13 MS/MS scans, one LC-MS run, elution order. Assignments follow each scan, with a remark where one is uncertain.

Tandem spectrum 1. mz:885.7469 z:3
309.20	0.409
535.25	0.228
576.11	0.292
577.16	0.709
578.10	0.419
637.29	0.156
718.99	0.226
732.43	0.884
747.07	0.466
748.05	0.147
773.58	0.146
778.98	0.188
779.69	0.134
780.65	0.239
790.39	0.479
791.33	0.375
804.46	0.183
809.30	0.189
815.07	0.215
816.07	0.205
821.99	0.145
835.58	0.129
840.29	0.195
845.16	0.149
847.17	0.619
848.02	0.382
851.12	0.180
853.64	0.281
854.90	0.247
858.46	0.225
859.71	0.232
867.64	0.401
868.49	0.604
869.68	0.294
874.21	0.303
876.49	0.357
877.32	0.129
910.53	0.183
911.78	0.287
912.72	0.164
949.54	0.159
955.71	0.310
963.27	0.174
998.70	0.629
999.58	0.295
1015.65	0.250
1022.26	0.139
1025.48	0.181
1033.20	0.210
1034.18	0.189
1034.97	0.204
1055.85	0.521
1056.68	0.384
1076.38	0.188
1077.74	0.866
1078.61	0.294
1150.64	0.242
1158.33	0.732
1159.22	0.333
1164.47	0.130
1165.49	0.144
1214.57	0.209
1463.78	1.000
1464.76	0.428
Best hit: DPQC(+57.02)SASSELSGPSTPLHTSSPVQ(+0.98)GK
Confidence: 40%
Other possibilities: DPQ(+0.98)C(+57.02)SASSELSGPSTPLHTSSPVQGK [20%]
Too few site-determining ions to place the modification firmly.
Precursor neutral mass: 2654.219 Da
Peak annotations (top candidate): y14(2+) 718.99 | y8 804.46 | y18(2+) 911.78 | y19(2+) 955.71 | y20(2+) 998.70 | y21(2+) 1034.97 | y22(2+) 1077.74 | y23(2+) 1158.33

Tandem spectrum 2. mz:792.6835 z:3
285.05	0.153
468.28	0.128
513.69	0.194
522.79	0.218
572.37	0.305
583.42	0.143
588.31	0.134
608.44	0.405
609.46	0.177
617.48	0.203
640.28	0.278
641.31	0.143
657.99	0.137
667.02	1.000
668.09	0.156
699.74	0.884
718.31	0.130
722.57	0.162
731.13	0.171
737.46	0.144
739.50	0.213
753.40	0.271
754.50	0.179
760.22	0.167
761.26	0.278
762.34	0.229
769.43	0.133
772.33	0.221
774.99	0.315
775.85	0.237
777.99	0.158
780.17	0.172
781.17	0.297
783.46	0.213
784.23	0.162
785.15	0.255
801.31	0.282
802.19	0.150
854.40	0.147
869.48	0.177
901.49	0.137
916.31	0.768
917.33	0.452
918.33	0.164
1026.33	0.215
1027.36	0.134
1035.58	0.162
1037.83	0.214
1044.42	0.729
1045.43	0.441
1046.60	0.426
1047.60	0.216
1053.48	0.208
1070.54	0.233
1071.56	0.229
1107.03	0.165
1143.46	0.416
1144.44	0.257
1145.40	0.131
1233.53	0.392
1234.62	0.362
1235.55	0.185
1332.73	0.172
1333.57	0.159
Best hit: not identified
Precursor neutral mass: 2375.029 Da

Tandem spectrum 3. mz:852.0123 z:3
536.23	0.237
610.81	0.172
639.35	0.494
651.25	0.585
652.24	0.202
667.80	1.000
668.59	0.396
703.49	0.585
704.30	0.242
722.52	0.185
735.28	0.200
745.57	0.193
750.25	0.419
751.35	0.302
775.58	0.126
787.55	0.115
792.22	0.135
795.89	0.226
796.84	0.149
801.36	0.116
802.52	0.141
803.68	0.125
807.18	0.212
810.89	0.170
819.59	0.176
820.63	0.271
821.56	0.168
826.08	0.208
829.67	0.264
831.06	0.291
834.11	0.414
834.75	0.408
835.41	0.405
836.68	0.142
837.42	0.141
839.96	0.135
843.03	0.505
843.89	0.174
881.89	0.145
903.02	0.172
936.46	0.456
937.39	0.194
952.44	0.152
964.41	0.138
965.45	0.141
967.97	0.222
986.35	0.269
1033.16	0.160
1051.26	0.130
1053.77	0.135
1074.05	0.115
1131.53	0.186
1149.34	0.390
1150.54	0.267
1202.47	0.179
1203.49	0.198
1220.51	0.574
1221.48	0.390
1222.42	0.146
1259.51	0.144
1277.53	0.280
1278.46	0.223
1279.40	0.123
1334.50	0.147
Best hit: no reliable match
Precursor neutral mass: 2553.015 Da

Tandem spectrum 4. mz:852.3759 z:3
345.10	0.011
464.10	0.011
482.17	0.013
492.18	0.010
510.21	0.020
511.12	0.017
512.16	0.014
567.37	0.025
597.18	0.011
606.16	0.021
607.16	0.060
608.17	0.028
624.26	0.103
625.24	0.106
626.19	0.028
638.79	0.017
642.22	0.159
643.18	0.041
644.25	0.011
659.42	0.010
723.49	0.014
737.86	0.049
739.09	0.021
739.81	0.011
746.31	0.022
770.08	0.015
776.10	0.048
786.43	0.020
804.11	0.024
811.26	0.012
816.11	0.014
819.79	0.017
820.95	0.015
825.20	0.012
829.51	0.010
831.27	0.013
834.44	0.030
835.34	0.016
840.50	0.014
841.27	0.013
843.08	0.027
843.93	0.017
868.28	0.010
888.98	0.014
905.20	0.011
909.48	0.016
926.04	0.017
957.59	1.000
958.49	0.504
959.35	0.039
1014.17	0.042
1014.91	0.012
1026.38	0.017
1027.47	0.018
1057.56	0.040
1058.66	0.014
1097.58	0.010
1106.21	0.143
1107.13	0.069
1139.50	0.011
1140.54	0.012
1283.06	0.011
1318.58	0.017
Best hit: no confident match
Precursor neutral mass: 2554.106 Da

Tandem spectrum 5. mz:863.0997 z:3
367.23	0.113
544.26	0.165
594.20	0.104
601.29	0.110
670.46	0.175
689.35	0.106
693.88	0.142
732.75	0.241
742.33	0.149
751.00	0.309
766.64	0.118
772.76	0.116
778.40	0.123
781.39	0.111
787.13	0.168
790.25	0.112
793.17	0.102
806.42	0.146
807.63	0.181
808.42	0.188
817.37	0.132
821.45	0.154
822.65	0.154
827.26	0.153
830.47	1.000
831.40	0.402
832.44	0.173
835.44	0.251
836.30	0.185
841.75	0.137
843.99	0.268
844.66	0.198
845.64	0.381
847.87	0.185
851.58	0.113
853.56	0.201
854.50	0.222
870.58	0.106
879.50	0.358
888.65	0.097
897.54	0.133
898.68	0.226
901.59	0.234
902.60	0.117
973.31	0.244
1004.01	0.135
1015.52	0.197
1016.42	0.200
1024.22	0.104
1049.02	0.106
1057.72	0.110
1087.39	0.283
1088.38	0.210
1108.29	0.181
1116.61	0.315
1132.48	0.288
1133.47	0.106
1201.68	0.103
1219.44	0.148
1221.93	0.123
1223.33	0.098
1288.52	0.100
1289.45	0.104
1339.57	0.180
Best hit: PHEAPSPSAVNPDSWNAPGLTTLTK
Confidence: 90%
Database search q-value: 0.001 | Precursor neutral mass: 2586.277 Da | Residues whose order the peaks leave open: P1-V10, P12-D13, G19-K25
Peak annotations: y7(2+) 367.23 | b11(2+) 544.26 | b6-H2O or y11(2+) 601.29 | y14(2+) 751.00 | b15(2+) 787.13 | y8 830.47 | y8 iso1 831.40 | b16(2+) 843.99 | b17(2+) 879.50 | y9 901.59 | y9 iso1 902.60 | b10 973.31 | y10 1015.52 | b11 1087.39 | b11 iso1 1088.38 | y11 1201.68 | y12 1288.52

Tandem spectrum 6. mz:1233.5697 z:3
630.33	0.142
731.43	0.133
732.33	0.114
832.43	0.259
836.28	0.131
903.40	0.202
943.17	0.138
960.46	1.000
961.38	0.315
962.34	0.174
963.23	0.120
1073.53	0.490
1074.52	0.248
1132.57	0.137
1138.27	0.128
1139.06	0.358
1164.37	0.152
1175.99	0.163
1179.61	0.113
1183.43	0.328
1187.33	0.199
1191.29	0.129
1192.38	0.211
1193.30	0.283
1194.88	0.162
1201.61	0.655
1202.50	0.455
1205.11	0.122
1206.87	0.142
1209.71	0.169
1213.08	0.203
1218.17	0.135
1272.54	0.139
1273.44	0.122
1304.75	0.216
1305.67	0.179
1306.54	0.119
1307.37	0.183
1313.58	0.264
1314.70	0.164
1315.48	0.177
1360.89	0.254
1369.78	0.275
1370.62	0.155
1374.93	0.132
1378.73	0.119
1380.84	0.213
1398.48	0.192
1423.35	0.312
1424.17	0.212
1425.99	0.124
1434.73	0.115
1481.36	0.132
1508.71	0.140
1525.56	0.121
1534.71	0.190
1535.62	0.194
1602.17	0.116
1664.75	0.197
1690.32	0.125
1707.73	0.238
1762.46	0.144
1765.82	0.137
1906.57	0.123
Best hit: NGNPNGEGLPHWPEYDEQ(+0.98)EGYLQIGATTQQAQR
Confidence: 20%
Other possibilities: NGNPNGEGLPHWPEYDEQEGYLQIGATTQQAQR picked at isotope +1 [15%]; NGNPNGEGLPHWPEYDEQEGYLQ(+0.98)IGATTQQAQR [10%]
Precursor neutral mass: 3697.687 Da
Peak annotations (top candidate): y5 630.33 | y6 731.43 | y7 832.43 | y8 903.40 | y9 960.46 | y9 iso1 961.38 | y10 1073.53 | y10 iso1 1074.52 | b21(2+) 1193.30 | y11 1201.61 | y11 iso1 1202.50 | b23-H2O(2+) 1304.75 | b23(2+) 1313.58 | y12 1314.70 | b25(2+) 1398.48 | y24(2+) 1423.35 | y26(2+) 1508.71 | y14 1534.71 | y14 iso1 1535.62 | y28(2+) 1602.17 | y30(2+) 1707.73

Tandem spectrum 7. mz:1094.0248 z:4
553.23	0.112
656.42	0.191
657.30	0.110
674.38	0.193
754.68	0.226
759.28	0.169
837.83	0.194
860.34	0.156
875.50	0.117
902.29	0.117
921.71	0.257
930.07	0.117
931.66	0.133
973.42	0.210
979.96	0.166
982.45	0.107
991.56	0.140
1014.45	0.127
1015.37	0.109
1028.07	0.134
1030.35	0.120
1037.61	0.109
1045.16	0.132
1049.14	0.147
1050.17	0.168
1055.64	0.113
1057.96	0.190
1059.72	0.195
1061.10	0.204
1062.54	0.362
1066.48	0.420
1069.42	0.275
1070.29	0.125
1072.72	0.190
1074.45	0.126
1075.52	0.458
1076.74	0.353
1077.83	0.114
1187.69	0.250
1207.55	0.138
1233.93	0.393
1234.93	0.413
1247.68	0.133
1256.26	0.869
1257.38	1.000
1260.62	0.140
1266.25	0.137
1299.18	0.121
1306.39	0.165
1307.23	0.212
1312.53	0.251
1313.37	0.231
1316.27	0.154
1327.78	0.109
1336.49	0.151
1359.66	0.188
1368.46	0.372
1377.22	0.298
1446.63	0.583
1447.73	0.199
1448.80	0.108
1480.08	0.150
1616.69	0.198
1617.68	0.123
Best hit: TPFITNPGYDTENGIQLPGTTHQQPSVGQQMIFEEHGFR picked at isotope +1
Confidence: 75%
Other possibilities: TPFITNPGYDTEN(+0.98)GIQLPGTTHQQPSVGQQMIFEEHGFR [10%]
Precursor neutral mass: 4372.070 Da (M+1 peak)
Peak annotations (top candidate): b6-H2O 656.42 | b6 674.38 | b9-H2O 973.42 | b9 991.56 | b11 or y21(2+) 1207.55 | y33(3+) 1233.93 | y22(2+) 1256.26 | b24(2+) 1306.39 | y23(2+) 1312.53 | b12 1336.49

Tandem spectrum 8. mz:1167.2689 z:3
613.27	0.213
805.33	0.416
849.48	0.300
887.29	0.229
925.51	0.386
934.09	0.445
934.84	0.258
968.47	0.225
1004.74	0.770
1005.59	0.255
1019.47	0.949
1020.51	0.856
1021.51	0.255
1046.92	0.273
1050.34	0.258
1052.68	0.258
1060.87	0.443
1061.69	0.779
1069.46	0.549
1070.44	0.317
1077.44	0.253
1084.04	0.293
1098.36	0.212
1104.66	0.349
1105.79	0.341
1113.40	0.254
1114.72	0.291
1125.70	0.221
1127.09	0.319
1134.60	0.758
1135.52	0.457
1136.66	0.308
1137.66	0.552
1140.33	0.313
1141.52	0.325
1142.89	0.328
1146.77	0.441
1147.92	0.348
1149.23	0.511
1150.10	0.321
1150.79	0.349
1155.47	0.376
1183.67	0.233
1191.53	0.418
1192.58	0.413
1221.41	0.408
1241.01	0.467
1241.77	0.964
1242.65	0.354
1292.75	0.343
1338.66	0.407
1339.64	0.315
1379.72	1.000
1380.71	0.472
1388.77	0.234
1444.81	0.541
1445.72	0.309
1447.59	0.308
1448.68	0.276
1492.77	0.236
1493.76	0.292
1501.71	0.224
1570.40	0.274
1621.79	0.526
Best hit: SFQHLLQTLNRPDSELQLSTGN(+0.98)GLFVNNDLK
Confidence: 60%
Precursor neutral mass: 3498.785 Da
Peak annotations: b5 613.27 | y7 849.48 | y25(3+) 925.51 | b17(2+) or b27(3+) 1004.74 | y9 1019.47 | b18(2+) 1060.87 | b19(2+) 1104.66 | y10 1134.60 | y10 iso1 1135.52 | b20(2+) 1155.47 | b21(2+) 1183.67 | y11 1191.53 | b22(2+) 1241.01 | b11 1338.66 | b11 iso1 1339.64 | y13 1379.72 | y13 iso1 1380.71 | y14 1492.77

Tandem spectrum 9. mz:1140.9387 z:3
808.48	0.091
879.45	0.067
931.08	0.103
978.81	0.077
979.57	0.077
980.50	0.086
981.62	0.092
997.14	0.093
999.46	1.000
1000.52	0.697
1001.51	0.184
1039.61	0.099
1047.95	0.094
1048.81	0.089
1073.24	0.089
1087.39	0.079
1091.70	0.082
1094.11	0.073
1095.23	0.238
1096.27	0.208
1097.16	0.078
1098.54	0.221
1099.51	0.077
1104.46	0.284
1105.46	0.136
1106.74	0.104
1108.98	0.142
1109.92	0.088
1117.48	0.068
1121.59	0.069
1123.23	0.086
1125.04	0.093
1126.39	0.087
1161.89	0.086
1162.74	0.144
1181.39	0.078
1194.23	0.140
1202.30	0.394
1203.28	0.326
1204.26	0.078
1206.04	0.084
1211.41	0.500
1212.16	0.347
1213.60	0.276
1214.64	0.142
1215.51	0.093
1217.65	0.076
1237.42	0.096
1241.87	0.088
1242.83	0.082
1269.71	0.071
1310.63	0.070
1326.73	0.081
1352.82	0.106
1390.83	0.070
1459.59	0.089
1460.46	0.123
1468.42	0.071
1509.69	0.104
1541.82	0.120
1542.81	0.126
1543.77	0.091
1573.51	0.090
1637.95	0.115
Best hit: ANIGPHLTQVSVIQYGSINTIDVPWNVVQEK picked at isotope +1
Confidence: 80%
Precursor neutral mass: 3419.794 Da (M+1 peak)
Peak annotations: b18-H2O(2+) 931.08 | y17(2+) 981.62 | b19(2+) 997.14 | y8 999.46 | y8 iso1 1000.52 | b20(2+) 1047.95 | b21-H2O(2+) 1095.23 | y9 1098.54 | y9 iso1 1099.51 | b21(2+) 1104.46 | b22(2+) 1161.89 | b23-H2O(2+) 1202.30 | b23(2+) 1211.41 | y10 1213.60 | y10 iso1 1214.64 | b12 1217.65 | y11 1326.73 | b25(2+) 1352.82 | b27(2+) 1459.59 | y13 1541.82 | y13 iso1 1542.81

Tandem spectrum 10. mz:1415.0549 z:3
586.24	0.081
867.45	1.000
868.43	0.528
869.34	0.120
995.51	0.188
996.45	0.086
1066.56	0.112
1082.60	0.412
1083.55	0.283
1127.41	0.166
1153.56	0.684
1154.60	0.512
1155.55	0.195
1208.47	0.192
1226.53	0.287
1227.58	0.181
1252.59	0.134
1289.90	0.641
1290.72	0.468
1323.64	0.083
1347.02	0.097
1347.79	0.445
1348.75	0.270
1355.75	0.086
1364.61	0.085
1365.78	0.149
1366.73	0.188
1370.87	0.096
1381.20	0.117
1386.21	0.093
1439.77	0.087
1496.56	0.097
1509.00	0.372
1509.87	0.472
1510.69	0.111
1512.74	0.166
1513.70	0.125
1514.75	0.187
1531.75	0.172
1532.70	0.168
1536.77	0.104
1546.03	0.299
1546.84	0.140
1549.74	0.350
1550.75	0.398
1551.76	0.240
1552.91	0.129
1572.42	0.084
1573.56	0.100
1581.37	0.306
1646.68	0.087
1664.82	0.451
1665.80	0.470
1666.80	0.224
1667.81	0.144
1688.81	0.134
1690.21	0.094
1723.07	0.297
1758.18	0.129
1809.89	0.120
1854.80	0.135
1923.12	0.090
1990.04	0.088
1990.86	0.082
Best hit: YTLSYTAGPQGSPLLDPDIQITGNN(+0.98)IM(+15.99)LVASQPALQGPER
Confidence: 40%
Other possibilities: YTLSYTAGPQGSPLLDPDIQITGN(+0.98)NIM(+15.99)LVASQPALQGPER [30%]; YTLSYTAGPQGSPLLDPDIQ(+0.98)ITGNNIM(+15.99)LVASQPALQGPER [10%]
Too few site-determining ions to place the modification firmly.
Precursor neutral mass: 4242.143 Da
Peak annotations (top candidate): y5 586.24 | y8 867.45 | y8 iso1 868.43 | y9 995.51 | y9 iso1 996.45 | y10 1082.60 | y10 iso1 1083.55 | y21(2+) 1127.41 | y11 1153.56 | y11 iso1 1154.60 | b12-H2O 1208.47 | b12 1226.53 | b12 iso1 1227.58 | y12 1252.59 | y24(2+) 1289.90 | b13 1323.64 | y25(2+) 1347.79 | y13 1365.78 | b27(2+) 1439.77 | b28(2+) 1496.56 | y28(2+) 1509.00 | y14 1512.74 | y14 iso1 1513.70 | b15-H2O 1531.75 | b29-H2O(2+) 1536.77 | b29(2+) 1546.03 | b15 1549.74 | b15 iso1 1550.75 | b30-H2O(2+) or y30-H2O(2+) 1572.42 | y30(2+) or b30(2+) 1581.37 | b16 1664.82 | b16 iso1 1665.80 | b32(2+) 1688.81 | y34(2+) 1758.18 | y17 1854.80 | b19 or y38(2+) 1990.04

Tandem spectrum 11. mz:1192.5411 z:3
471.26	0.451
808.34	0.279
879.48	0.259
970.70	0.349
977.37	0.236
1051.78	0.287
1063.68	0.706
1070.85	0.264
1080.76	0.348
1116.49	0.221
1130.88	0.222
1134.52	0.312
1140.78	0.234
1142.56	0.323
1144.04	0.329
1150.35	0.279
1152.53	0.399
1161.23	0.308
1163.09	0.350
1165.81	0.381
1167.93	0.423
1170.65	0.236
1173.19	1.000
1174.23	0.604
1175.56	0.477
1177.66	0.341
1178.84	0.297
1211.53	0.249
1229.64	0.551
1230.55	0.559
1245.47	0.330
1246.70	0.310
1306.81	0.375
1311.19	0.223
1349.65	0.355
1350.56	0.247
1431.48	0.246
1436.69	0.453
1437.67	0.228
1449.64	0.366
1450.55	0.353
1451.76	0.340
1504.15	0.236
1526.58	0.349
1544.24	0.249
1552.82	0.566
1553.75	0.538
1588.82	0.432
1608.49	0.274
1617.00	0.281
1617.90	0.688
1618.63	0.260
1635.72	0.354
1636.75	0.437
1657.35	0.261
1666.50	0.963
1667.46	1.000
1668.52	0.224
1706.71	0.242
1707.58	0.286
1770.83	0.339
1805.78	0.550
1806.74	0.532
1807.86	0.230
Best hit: QASSVYDDSYLGYSVAVGEFSGDDTEDFVAGVPK picked at isotope +1
Confidence: 90%
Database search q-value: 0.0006 | Precursor neutral mass: 3574.601 Da (M+1 peak) | Residues whose order the peaks leave open: Q1-Y10, G12-Y13, S14-V15, G18-F20, G22-D23, D24-V29, A30-G31, P33-K34
Peak annotations: y5 471.26 | y19(2+) 970.70 | y21(2+) 1063.68 | b10 1116.49 | y11 1177.66 | y11 iso1 1178.84 | b11-H2O 1211.53 | b11 1229.64 | y24(2+) 1230.55 | y13 1349.65 | y13 iso1 1350.56 | y14 1436.69 | y14 iso1 1437.67 | b13 1449.64 | b13 iso1 1450.55 | b29(2+) 1552.82 | b31(2+) 1617.00 | b15-NH3 1618.63 | b15 1635.72 | b15 iso1 1636.75 | b32-H2O(2+) 1657.35 | b32(2+) 1666.50 | b16 1706.71 | b16 iso1 1707.58 | b17 1805.78 | b17 iso1 1806.74

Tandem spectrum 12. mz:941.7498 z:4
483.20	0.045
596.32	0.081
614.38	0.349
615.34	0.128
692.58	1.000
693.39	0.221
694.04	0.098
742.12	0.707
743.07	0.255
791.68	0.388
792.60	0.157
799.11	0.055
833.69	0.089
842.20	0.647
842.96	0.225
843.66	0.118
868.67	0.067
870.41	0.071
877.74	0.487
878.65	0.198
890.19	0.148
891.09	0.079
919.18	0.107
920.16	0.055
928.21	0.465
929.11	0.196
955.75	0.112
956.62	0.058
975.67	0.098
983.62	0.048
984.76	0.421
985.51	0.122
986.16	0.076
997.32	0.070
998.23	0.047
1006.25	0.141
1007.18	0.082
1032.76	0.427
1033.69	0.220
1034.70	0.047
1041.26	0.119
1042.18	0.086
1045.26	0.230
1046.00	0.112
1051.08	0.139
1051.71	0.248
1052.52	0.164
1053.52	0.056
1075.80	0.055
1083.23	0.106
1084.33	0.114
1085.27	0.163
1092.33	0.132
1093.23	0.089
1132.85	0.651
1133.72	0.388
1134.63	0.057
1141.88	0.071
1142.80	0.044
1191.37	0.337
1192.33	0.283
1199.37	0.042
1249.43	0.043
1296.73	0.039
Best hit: unknown
Precursor neutral mass: 3762.970 Da

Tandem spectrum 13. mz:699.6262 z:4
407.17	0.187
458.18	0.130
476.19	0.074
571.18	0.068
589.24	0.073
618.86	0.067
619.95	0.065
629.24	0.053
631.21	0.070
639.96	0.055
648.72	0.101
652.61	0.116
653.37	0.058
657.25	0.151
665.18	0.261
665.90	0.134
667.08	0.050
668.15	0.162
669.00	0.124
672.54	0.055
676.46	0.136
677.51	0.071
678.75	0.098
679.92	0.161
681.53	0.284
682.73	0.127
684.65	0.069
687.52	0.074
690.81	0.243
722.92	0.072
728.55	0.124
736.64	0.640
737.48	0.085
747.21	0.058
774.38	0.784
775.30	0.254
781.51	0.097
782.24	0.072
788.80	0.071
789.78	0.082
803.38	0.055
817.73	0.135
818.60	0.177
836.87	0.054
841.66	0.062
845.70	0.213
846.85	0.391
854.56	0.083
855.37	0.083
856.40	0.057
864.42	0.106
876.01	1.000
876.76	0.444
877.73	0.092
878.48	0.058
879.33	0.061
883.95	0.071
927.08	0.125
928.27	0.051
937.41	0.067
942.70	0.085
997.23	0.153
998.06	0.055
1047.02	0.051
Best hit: GISSMLDVNGLFSLAHITQLVLSHN(+0.98)K
Confidence: 40%
Other possibilities: GISSMLDVN(+0.98)GLFSLAHITQLVLSHNK [35%]; GISSMLDVNGLFSLAHITQ(+0.98)LVLSHNK [20%]
Too few site-determining ions to place the modification firmly.
Precursor neutral mass: 2794.476 Da
Peak annotations (top candidate): b5-H2O 458.18 | b5 476.19 | b6 589.24 | y18(3+) 665.18 | y20(3+) 736.64 | y21(3+) 774.38 | y14(2+) 781.51 | b8 803.38 | y23(3+) 846.85 | y24(3+) 876.01 | b17(2+) 878.48 | y18(2+) 997.23

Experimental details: The specimen is from Mus musculus. Sample conditions: material: aortic arch; genotype: Ldlr knockout; medium: high-fat diet; time: 15 weeks of treatment; treatment: control antisense oligonucleotide (ASO-CT). Peptides were generated by digestion with trypsin. How were the spectra acquired? On Orbitrap Fusion Lumos, using CID. Expect fragment mass errors of up to 0.5 m/z.